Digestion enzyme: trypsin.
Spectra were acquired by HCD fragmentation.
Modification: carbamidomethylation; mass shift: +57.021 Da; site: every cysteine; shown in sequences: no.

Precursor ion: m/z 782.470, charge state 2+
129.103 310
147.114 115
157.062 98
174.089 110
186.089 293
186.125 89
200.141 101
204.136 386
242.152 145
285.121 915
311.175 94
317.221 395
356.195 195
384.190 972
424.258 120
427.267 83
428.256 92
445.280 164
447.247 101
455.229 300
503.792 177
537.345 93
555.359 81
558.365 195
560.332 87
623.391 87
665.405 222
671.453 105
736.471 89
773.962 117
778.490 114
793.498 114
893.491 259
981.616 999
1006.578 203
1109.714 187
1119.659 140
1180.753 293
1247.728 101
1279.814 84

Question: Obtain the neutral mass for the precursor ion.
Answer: (m/z − 1.00728) × 2 = 1562.925 Da.

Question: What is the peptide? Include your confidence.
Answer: (+42.01)-GGQVAKPNVILQIGK (confident, 99%)

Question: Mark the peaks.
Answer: 129.103 y1-H2O+; 147.114 y1+; 157.062 b2+; 186.089 int GQ; 186.125 y2-H2O+; 200.141 int AK; 204.136 y2+; 242.152 int LQ; 285.121 b3+; 311.175 int PNV; 317.221 y3+; 356.195 a4+; 384.190 b4+; 424.258 int PNVI; 427.267 y4-H2O+; 428.256 y4-NH3+; 445.280 y4+; 447.247 b9++; 455.229 b5+; 503.792 b10++; 537.345 int PNVIL; 555.359 y10++; 558.365 y5+; 560.332 b11++; 665.405 int PNVILQ; 671.453 y6+; 773.962 precursor-NH3++; 893.491 b9+; 981.616 y9+; 1006.578 b10+; 1109.714 y10+; 1119.659 b11+; 1180.753 y11+; 1247.728 b12+; 1279.814 y12+

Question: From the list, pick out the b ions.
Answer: b2, b3, b4, b5, b9, b10, b11 and b12.

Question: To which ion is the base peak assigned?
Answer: The peak at m/z 981.616 is assigned to y9+, which represents the last 9 residues (PNVILQIGK), charge 1+.

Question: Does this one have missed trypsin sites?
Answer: None present.